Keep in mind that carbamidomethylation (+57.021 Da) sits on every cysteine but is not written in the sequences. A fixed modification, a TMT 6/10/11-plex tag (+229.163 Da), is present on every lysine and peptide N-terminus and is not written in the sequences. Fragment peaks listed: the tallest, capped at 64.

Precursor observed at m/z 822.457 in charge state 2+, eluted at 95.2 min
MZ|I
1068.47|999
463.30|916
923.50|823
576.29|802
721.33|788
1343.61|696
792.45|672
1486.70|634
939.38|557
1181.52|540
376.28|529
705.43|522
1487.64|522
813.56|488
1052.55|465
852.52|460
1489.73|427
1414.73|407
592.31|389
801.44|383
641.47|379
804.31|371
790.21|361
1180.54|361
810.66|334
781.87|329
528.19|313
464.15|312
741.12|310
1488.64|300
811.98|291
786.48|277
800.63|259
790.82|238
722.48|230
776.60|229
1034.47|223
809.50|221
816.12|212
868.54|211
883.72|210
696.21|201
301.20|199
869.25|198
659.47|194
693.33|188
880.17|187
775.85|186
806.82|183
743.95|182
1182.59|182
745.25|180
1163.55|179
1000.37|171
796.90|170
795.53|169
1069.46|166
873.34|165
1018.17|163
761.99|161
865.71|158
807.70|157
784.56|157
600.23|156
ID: AYQEAFEISK
How sure: 99%
Also possible: none
Modifications: only the fixed ones
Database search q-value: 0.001
Specificity: one end was not made by the enzyme
Order taken from the database: none
Matched peaks: 1068.47 -> b7 | 463.30 -> y2 | 923.50 -> y6 | 576.29 -> y3 | 721.33 -> b4 | 1343.61 -> y9 | 792.45 -> b5 | 939.38 -> b6 | 1181.52 -> b8 | 376.28 -> y1 | 705.43 -> y4 | 813.56 -> prec-H2O++ | 1052.55 -> y7 | 852.52 -> y5 | 592.31 -> b3 | 1180.54 -> y8 | 722.48 -> b4 iso1 | 1034.47 -> y7-H2O | 301.20 -> b1 | 693.33 -> a4 | 1182.59 -> b8 iso1 | 1163.55 -> b8-H2O or y8-NH3 | 1069.46 -> b7 iso1

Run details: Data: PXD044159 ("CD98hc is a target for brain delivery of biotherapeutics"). The sample originates from Homo sapiens. Enzyme used for proteolysis: trypsin. Run on Orbitrap Fusion, fragmented with CID. Expect fragment mass errors of up to 0.5 m/z.